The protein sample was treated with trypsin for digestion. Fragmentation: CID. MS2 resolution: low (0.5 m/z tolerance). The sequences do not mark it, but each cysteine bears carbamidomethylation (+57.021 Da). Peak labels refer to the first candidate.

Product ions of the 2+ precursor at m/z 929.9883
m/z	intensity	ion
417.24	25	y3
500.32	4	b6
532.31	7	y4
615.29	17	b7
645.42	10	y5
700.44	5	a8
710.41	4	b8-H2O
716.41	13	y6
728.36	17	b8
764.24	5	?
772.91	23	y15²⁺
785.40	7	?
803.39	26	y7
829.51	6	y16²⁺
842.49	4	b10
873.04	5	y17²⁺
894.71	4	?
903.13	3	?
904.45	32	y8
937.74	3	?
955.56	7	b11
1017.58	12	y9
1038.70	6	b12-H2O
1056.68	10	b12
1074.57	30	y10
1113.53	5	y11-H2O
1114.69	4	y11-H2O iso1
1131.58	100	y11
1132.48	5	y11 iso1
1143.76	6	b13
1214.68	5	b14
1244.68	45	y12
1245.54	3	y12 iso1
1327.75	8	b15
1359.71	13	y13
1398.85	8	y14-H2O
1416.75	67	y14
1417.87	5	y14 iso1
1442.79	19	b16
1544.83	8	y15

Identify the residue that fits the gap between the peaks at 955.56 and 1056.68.
The step is 101.12; threonine (T) has residue mass 101.05 and matches it.

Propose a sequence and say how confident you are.
GGSLKGDIGGLTSALDNQR - 99%